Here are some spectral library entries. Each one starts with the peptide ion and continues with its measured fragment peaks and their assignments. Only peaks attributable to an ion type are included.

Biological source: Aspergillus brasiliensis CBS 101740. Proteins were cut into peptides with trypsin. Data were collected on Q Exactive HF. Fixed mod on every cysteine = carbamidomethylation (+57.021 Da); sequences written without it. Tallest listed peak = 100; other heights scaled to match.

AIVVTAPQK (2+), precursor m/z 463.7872
70.066	17	imm(P)
72.081	48	imm(V)
84.081	15	imm(K-NH3)
86.097	54	imm(L/I)
129.102	30	y1-H2O
130.087	4	y1-NH3
147.112	8	y1
157.133	100	a2
171.148	20	VV-CO internal
185.128	55	b2
199.144	8	VV internal
226.118	16	PQ internal
284.197	11	b3
300.189	5	VVT internal
372.224	59	y3
443.260	11	y4
544.309	30	y5
742.444	29	y7
Certainty: very strong, 99%

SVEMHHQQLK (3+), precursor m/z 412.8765
86.097	7	imm(L/I)
110.072	19	imm(H)
129.102	16	y1-H2O
130.086	9	y1-NH3
147.113	12	y1
159.113	100	a2
187.107	7	b2
260.197	5	y2
266.125	4	HQ internal
269.107	3	MH internal
275.125	3	HH internal
316.148	2	b3
370.248	2	y3-H2O
371.230	2	y3-NH3
380.138	6	EMH-H2O internal
388.255	3	y3
394.184	3	HQQ internal
395.719	14	y6 2+
398.148	6	EMH internal
461.240	2	y7 2+
498.303	4	y4-H2O
499.289	4	y4-NH3
516.313	4	y4
516.754	12	y8-H2O 2+
525.760	6	y8 2+
653.372	13	y5
Certainty: very strong, 99%

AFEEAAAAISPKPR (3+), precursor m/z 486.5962
102.055	6	imm(E)
120.081	100	imm(F)
173.129	11	IS-CO internal
175.119	12	y1
191.117	76	a2
201.122	6	IS internal
219.113	19	b2
231.096	7	EE-CO internal
249.124	9	FE-CO internal
259.092	12	EE internal
277.117	8	FE internal
292.678	7	y5 2+
384.737	7	y7 2+
420.258	16	y8 2+
491.294	8	y10 2+
497.317	19	y4
584.350	49	y5
611.324	6	y12-H2O 2+
697.435	21	y6
768.472	27	y7
839.510	26	y8
910.541	11	y9
981.582	8	y10
Certainty: very strong, 99%

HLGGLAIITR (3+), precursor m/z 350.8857
74.061	9	imm(T)
86.097	100	imm(L/I)
110.071	46	imm(H)
112.088	8	imm(R-NH3)
175.119	30	y1
223.155	27	a2
251.150	38	b2
259.141	11	y2-NH3
276.165	27	y2
365.193	18	b4
389.250	45	y3
478.278	18	b5
502.333	23	y4
549.312	21	b6
Certainty: very strong, 99%

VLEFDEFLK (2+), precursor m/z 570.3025
84.045	9	imm(E-H2O)
84.081	10	imm(K-NH3)
86.097	89	imm(L/I)
120.080	32	imm(F)
129.102	11	y1-H2O
147.112	10	y1
185.165	100	a2
213.158	32	b2
243.132	12	LE internal
245.077	12	DE internal
260.196	16	y2
392.142	22	EFD internal
407.264	15	y3
521.184	10	EFDE internal
798.396	24	y6
927.445	38	y7
Certainty: very strong, 99%